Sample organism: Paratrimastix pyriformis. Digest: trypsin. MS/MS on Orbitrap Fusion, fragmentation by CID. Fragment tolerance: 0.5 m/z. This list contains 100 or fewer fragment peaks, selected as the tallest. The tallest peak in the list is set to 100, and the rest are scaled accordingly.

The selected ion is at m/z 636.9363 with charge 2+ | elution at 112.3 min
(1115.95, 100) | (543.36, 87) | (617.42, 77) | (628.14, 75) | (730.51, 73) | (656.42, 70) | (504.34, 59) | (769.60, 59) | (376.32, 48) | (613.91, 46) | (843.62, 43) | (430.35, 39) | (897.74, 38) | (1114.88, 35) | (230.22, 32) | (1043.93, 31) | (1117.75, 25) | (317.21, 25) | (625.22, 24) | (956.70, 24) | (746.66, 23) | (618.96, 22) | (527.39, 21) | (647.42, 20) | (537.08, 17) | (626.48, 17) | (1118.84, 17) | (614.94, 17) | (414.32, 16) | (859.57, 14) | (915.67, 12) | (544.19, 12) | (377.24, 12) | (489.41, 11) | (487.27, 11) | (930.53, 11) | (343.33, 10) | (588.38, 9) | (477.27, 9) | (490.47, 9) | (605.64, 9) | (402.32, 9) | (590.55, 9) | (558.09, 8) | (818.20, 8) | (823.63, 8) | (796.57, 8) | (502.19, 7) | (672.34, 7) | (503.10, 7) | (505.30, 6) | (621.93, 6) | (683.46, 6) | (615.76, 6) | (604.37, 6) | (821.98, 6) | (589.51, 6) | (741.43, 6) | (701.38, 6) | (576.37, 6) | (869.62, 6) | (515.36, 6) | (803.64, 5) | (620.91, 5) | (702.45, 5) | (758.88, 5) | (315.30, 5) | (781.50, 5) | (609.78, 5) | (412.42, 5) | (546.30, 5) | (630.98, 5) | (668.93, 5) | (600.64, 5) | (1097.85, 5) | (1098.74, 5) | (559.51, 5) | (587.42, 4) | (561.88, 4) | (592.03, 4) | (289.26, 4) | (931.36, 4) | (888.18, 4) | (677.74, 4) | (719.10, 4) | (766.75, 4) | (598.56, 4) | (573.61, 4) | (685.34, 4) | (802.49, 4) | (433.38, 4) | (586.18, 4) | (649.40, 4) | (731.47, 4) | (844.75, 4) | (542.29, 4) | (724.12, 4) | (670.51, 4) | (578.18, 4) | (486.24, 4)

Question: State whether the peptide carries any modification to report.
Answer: Yes (a TMT 6/10/11-plex tag on the N-terminus and a TMT 6/10/11-plex tag on K8).

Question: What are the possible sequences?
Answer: (tmt)-LAIVGITK(tmt) (prob. 99%)

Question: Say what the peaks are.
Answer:
m/z 376.32: y1
m/z 477.27: y2
m/z 590.55: y3
m/z 647.42: y4
m/z 746.66: y5
m/z 859.57: y6
m/z 430.35: y6 2+
m/z 930.53: y7
m/z 343.33: b1
m/z 414.32: b2
m/z 527.39: b3
m/z 626.48: b4
m/z 683.46: b5
m/z 796.57: b6
m/z 897.74: b7
m/z 628.14: precursor-H2O 2+
m/z 377.24: y1 M+1
m/z 931.36: y7 M+1

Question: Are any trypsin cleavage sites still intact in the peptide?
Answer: None.

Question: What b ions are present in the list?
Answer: b1, b2, b3, b4, b5, b6 and b7.